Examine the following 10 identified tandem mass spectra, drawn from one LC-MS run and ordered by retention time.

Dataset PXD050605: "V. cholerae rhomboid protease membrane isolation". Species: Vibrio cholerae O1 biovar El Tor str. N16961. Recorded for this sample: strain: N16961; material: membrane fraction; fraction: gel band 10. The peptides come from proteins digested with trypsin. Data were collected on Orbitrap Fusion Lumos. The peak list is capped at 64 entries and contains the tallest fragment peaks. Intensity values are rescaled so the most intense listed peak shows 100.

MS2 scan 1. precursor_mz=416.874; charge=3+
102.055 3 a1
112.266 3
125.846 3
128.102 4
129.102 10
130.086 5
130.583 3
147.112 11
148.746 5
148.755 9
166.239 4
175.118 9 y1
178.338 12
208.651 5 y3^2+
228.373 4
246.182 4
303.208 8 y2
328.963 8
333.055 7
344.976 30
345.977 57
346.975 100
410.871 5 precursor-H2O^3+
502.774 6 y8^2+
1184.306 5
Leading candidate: EDSEKDELKR
Estimated confidence: 0.90
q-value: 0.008; Protein match: Fatty acid metabolism regulator protein (fadR, Q9KQU8)

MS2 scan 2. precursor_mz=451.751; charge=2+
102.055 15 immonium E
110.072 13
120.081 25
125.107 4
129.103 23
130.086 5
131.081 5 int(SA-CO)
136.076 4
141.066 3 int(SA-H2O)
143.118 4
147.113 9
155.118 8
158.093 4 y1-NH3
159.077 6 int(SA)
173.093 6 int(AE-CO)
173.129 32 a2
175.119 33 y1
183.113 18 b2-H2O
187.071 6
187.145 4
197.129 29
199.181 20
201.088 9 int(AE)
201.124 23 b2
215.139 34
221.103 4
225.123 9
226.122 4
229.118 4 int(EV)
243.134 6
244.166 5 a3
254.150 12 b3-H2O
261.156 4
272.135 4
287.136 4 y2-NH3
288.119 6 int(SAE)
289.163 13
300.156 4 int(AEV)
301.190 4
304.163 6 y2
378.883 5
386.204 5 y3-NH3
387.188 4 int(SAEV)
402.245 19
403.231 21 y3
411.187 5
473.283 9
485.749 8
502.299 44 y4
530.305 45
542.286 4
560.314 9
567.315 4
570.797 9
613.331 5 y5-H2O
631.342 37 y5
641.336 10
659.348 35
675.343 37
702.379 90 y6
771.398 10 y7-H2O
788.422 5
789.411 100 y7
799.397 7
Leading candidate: LSAEVVER
Estimated confidence: 0.99
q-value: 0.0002; Protein match: Regulatory protein LuxO (luxO, Q9KT84)

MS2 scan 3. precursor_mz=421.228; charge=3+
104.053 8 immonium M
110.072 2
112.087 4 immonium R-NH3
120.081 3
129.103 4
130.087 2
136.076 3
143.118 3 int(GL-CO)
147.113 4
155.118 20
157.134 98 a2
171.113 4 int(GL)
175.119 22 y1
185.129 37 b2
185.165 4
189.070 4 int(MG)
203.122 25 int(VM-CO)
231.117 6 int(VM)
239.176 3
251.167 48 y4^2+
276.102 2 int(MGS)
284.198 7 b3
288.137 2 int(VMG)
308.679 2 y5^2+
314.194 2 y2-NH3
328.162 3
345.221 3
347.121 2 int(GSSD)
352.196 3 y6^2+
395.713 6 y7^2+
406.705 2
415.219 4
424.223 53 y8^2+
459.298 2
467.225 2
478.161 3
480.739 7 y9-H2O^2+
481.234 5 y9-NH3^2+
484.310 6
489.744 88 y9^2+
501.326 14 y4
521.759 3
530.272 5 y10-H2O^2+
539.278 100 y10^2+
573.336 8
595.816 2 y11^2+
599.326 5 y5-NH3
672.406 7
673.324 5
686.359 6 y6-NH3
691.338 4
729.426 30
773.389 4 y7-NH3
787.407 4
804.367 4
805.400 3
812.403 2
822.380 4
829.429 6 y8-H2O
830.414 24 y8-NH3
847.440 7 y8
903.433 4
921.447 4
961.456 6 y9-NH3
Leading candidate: AIVMGSSDGLRR
Estimated confidence: 0.99
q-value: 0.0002; Protein match: ATP synthase subunit beta (atpD, Q9KNH5)

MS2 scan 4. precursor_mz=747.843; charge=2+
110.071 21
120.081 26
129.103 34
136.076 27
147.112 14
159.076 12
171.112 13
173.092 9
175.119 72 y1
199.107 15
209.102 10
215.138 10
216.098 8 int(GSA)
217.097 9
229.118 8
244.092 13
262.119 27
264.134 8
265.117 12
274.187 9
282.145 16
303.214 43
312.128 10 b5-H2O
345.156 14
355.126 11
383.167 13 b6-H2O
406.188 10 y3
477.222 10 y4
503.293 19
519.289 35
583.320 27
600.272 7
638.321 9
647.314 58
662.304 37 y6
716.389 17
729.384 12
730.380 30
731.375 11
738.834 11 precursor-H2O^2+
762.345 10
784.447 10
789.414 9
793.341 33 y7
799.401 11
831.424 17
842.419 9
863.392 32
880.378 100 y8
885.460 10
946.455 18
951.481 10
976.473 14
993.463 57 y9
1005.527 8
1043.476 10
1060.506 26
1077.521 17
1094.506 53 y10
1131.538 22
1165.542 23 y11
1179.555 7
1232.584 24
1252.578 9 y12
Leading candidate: AGGGSATLSMGQAAC(cam)R
Estimated confidence: 0.99
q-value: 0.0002; Protein match: Malate dehydrogenase (mdh, Q9KUT3)

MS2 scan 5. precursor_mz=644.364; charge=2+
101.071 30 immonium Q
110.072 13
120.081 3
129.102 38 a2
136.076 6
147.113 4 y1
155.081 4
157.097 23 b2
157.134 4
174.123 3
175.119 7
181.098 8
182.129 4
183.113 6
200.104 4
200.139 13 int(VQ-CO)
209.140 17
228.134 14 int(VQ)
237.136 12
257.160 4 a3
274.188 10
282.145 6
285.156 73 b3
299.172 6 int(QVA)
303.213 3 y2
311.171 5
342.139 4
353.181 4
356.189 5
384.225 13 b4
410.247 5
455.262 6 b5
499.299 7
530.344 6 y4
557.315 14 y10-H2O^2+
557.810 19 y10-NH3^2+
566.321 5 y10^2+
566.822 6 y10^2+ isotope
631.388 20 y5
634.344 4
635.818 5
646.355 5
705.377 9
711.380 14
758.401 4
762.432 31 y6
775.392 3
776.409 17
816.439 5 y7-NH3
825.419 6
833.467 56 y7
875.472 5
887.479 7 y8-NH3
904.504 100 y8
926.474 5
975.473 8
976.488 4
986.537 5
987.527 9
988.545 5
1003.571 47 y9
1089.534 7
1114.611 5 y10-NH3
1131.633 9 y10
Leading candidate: GVQVAAMTNLRK
Estimated confidence: 0.99
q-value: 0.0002; Protein match: Large ribosomal subunit protein uL10 (rplJ, Q9KV32)
Likely co-fragmented peptide: QAYTNPDNPLR (2+, m/z 644.82): 175.119 (y1) | 200.104 (b2) | 499.299 (y4) | 711.380 (y6) | 825.419 (y7) | 926.474 (y8) | 1089.534 (y9)

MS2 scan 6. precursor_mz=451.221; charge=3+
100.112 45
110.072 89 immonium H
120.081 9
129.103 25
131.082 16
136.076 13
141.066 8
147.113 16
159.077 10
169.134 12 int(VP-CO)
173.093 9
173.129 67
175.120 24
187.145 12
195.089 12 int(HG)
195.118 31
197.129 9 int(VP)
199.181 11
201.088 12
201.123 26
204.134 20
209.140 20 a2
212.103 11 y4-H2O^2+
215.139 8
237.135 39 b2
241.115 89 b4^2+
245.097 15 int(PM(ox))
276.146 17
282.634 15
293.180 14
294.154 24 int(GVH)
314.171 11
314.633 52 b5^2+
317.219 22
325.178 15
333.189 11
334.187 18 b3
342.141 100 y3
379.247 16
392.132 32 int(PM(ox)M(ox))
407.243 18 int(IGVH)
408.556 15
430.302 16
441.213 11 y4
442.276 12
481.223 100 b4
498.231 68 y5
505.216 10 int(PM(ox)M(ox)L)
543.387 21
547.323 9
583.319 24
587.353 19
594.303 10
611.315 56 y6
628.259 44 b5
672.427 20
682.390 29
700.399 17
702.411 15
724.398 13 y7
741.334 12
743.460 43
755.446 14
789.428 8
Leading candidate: HVPM(ox)M(ox)LIGVHGE
Estimated confidence: 0.99
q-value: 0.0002; Protein match: Lipoprotein-related protein (VC_1064, Q9KT41)
Likely co-fragmented peptide: GTAEIIIGK (2+, m/z 451.27): 147.113 (y1) | 159.077 (b2) | 204.134 (y2) | 317.219 (y3) | 430.302 (y4) | 543.387 (y5) | 672.427 (y6)

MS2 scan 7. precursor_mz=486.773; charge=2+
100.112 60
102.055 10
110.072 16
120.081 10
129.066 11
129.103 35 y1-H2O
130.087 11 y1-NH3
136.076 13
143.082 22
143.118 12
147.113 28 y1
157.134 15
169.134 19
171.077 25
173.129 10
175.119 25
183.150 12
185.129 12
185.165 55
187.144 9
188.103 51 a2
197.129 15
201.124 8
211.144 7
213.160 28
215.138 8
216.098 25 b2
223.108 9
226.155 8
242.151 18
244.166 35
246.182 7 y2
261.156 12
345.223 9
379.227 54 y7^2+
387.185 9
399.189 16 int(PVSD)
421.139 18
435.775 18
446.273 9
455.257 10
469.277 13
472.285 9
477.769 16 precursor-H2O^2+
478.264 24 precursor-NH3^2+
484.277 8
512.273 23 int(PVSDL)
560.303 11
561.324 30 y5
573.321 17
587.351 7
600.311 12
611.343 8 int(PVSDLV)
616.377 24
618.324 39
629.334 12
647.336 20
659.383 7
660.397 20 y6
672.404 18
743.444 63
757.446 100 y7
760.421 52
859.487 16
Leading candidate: NTPVSDLVK
Estimated confidence: 0.99
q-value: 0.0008; Protein match: Transcription termination factor Rho (rho, Q9KV50)
Likely co-fragmented peptide: IVLSGEINK (2+, m/z 486.79): 213.160 (b2) | 261.156 (y2) | 560.303 (y5) | 647.336 (y6) | 760.421 (y7) | 859.487 (y8)

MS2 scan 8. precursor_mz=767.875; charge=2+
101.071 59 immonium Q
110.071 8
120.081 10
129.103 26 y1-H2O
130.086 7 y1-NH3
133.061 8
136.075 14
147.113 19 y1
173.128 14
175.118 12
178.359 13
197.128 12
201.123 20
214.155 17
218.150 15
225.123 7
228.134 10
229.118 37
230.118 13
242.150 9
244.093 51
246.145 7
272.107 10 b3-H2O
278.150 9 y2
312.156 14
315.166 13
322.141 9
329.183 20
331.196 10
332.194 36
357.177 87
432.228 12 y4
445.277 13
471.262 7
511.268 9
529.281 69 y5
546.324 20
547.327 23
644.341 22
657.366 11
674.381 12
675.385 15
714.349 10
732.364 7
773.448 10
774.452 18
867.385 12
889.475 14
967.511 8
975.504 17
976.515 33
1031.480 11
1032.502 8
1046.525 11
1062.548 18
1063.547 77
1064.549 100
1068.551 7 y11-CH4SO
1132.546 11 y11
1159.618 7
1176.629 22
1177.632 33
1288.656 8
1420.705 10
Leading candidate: MASITGGM(ox)QLPPGMK
Estimated confidence: 0.90
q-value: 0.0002; Protein match: Nucleoid-associated protein VC_1055 (VC_1055, Q9KT50)

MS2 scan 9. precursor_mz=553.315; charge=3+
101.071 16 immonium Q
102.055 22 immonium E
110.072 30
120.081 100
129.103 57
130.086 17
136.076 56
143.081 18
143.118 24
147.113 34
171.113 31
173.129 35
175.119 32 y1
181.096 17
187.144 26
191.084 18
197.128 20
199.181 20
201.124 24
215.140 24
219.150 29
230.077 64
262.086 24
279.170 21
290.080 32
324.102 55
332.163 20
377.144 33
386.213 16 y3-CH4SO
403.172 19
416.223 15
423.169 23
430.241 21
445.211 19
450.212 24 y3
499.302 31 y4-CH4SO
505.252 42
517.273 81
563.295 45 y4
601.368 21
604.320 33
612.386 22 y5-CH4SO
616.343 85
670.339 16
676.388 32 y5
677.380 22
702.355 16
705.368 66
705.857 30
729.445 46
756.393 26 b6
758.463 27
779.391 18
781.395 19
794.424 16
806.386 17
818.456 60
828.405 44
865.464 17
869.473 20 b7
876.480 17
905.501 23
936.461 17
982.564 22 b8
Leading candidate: LKQEQELLIIQM(ox)R
Estimated confidence: 0.90
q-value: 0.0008; Protein match: TIGR03503 family protein (VC_2232, Q9KPY0)

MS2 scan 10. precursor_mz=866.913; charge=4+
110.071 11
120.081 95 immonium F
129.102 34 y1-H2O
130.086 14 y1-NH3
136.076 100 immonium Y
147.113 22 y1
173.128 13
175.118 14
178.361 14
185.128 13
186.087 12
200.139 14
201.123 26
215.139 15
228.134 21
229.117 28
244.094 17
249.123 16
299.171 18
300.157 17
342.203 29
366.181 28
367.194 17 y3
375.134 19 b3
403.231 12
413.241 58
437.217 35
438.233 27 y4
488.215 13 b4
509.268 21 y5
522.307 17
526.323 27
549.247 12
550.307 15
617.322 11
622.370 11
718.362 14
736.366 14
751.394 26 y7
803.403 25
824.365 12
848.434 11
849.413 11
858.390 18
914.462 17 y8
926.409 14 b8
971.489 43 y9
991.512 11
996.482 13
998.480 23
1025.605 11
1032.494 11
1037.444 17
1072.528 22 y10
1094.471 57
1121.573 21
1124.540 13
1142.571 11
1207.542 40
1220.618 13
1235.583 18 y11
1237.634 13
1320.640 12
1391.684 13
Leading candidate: MENLYFAGLFTDGELAKDVDYTGYELAAGYK
Estimated confidence: 0.90
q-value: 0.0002; Protein match: Outer membrane protein U (ompU, P0C6Q6)
Likely co-fragmented peptide: DIIAILGMDELSEADK (2+, m/z 866.94): 229.117 (b2) | 342.203 (b3) | 413.241 (b4) | 526.323 (b5) | 549.247 (y5) | 1037.444 (y9) | 1094.471 (y10) | 1207.542 (y11)